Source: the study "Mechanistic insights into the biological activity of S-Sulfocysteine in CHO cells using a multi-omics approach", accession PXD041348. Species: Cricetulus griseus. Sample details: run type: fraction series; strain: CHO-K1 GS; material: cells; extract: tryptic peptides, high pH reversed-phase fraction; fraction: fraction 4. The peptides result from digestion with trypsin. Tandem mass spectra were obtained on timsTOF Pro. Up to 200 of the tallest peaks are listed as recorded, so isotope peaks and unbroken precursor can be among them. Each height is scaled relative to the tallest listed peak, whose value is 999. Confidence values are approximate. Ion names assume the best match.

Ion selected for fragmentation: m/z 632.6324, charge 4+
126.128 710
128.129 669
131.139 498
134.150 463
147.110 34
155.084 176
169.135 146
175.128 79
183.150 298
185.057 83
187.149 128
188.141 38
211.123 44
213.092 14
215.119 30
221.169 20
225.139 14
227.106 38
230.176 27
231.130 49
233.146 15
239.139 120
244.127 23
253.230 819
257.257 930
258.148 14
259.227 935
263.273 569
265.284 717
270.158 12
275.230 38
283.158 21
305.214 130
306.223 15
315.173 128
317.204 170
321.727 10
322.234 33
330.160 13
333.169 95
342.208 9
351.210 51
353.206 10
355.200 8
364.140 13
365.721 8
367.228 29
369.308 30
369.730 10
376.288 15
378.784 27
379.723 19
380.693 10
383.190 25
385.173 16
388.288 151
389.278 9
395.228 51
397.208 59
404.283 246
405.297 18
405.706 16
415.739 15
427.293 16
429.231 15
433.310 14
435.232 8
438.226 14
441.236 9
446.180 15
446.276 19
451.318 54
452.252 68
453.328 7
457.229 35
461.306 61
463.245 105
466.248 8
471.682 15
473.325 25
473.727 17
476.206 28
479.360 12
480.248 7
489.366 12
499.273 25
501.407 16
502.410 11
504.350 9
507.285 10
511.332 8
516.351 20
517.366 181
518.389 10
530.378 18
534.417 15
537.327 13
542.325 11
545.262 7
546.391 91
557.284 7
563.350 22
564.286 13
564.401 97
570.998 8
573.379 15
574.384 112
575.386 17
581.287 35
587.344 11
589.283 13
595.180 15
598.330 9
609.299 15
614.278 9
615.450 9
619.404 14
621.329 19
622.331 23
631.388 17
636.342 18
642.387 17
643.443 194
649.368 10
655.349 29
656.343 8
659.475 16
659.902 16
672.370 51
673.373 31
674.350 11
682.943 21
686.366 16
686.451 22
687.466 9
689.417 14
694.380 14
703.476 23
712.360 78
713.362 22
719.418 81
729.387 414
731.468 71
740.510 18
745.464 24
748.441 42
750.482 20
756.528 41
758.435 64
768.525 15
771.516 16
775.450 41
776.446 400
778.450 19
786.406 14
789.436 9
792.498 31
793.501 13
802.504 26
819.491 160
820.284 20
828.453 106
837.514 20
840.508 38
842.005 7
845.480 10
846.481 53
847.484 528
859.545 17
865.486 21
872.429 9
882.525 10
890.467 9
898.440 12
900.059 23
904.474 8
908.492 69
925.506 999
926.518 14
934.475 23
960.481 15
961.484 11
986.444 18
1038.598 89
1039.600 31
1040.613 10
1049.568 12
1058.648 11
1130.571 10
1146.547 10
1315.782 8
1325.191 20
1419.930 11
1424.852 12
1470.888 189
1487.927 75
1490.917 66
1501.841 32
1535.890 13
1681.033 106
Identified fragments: 925.506 y9; 126.128 reporter ion; 128.129 reporter ion; 847.484 b6; 131.139 reporter ion; 134.150 reporter ion; 729.387 y7; 776.446 b5; 404.283 b1; 643.443 internal PIK(tmtpro); 1470.888 y11; 517.366 b2; 819.491 a6; 305.214 whole tag; 828.453 y8; 1681.033 y13; 1038.598 y10; 719.418 b4; 712.360 y7-17; 908.492 y9-17; 758.435 b5-18; 672.370 y6; 756.528 internal PIK(tmtpro)I; 792.498 y12^2; 1039.600 y10 iso1; 673.373 y6 iso1; 655.349 y6-17; 383.190 internal VGPE; 745.464 b9^2; 900.059 b12^2; 713.362 y7-17 iso1; 446.276 y4; 659.475 internal IK(tmtpro)I; 385.173 internal GPET; 376.288 a1; 489.366 a2; 441.236 internal PETL; 480.248 internal PVGPE; 842.005 b11-17^2
Top candidate: (tmtpro)-VLDSGAPIK(tmtpro)IPVGPETLGR - secure, 99%
Elemental formula: C102[13C]14H197N25[15N]4O32; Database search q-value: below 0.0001; Neutral mass: 2526.500 Da